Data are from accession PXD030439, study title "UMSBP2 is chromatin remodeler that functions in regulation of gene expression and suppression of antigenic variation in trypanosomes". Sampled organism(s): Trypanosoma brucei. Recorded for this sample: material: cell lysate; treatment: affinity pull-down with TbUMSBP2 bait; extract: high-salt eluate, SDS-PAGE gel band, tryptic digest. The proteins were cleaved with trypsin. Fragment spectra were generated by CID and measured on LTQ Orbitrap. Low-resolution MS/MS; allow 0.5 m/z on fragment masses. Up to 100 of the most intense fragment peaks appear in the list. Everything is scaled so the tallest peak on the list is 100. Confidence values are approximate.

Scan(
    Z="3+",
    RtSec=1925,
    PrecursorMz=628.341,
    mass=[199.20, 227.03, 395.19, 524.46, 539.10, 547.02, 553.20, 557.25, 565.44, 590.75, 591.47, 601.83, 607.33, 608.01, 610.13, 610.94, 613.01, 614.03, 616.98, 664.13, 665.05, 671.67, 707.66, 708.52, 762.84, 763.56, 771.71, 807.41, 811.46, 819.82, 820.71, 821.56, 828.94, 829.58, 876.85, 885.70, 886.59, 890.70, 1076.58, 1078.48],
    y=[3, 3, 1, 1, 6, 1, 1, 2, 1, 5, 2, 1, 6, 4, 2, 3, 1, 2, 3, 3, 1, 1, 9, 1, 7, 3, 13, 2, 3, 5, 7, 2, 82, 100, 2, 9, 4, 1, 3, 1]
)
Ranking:
1. LLDQSIHPQTIIEGYR	confident
Chemical formula: C84H135N23O26 | Theoretical neutral mass: 1881.9949 Da | Explained intensity: 46% | Bonds covered: 7 of 15 | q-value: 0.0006 | Observed mass: 1882.001 Da | Order taken from the database: P8-R16
Peak identities:
- 1076.58: y9
- 607.33: y10(2+)
- 664.13: y11(2+)
- 707.66: y12(2+)
- 771.71: y13(2+)
- 828.94: y14(2+)
- 885.70: y15(2+)
- 590.75: y15(3+)
- 227.03: b2
- 819.82: y14-18(2+)
- 199.20: a2